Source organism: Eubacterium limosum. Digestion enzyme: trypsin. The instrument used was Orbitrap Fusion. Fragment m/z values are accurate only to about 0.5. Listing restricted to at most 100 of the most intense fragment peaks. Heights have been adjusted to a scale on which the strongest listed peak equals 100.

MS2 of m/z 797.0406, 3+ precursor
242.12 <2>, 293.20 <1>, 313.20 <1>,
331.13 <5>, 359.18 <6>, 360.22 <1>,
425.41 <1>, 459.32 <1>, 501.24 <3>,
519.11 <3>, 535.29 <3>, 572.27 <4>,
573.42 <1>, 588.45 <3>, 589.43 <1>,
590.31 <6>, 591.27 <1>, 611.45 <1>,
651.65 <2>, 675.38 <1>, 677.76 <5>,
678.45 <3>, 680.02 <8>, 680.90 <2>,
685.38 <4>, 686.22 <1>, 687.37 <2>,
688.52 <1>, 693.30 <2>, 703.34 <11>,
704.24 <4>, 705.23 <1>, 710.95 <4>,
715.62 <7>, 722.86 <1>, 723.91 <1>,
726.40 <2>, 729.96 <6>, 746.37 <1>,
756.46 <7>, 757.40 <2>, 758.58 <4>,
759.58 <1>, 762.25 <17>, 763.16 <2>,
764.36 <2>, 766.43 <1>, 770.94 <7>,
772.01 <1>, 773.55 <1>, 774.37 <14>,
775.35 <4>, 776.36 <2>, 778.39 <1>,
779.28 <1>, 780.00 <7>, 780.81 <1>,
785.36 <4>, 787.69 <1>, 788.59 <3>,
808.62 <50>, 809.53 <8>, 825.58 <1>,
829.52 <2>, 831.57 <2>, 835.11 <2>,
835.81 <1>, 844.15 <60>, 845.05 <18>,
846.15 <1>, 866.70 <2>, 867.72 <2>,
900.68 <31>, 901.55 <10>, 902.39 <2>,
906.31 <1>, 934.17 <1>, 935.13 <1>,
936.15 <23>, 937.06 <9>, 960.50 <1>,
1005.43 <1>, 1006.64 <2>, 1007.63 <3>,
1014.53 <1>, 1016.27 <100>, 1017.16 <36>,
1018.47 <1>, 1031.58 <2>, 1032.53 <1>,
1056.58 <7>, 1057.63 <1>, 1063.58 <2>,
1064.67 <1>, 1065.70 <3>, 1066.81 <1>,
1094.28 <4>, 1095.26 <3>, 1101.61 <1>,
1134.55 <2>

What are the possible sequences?
DSGVC(+57.02)AIAGEAGTVEFVDADHIR, very high

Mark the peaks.
y19^2 1016.27; y16^2 844.15; y15^2 808.62; y17^2 900.68; y18^2 936.15; b8 774.37; b7 703.34; y12^2 680.02; y14^2 780.00; b8-H2O 756.46; y13^2 715.62; b4 359.18; b6 590.31; b7 13C 704.24; b8 13C 775.35; y21^2 1094.28; b7-H2O 685.38; b6-H2O 572.27; b5 519.11; y20^2 1065.70; b5-H2O 501.24; b8-H2O 13C 757.40; b9 831.57; b7-H2O 13C 686.22; b6 13C 591.27; b6-H2O 13C 573.42; b4 13C 360.22